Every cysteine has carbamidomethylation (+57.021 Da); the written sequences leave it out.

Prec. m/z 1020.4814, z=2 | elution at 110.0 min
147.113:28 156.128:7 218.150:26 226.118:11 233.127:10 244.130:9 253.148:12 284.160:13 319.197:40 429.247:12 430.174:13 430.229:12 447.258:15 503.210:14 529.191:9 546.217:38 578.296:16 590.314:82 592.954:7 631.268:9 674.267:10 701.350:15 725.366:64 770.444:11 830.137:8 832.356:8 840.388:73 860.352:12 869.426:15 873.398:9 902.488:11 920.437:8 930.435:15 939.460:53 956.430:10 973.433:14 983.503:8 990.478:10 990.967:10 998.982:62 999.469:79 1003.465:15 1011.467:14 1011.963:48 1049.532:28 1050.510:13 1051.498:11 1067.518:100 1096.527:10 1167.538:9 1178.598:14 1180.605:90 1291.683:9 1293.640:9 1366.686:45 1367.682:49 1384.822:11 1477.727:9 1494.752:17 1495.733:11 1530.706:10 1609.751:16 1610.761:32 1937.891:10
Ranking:
* MNGKDQWIQVDFMQTAK - good
Modifications: none; Intensity explained: 53%; Bonds covered: 14 of 16; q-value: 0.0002; Protein: Uncharacterized protein (NEMVEDRAFT_v1g247592, A7SV43); Protein's organism: Nematostella vectensis; Precursor neutral mass: 2038.948 Da; Order not shown by the fragments: M1-G3
Fragment assignments: 147.113 is y1, 218.150 is y2, 319.197 is y3, 447.258 is y4, 578.296 is y5, 725.366 is y6, 840.388 is y7, 939.460 is y8, 1067.518 is y9, 1180.605 is y10, 1366.686 is y11, 1494.752 is y12, 1609.751 is y13, 869.426 is y14²⁺, 429.247 is y4-H2O, 430.229 is y4-NH3, 1477.727 is y12-NH3, 956.430 is b8-NH3, 1011.467 is precursor-H2O²⁺, 1011.963 is precursor-NH3²⁺, 244.130 is int. KD, 430.174 is int. DQW, 1367.682 is y11 iso1

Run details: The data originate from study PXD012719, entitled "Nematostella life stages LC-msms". The biological material was derived from Nematostella vectensis. The enzyme used for digestion was trypsin. Acquisition details: instrument Q Exactive, fragmentation HCD.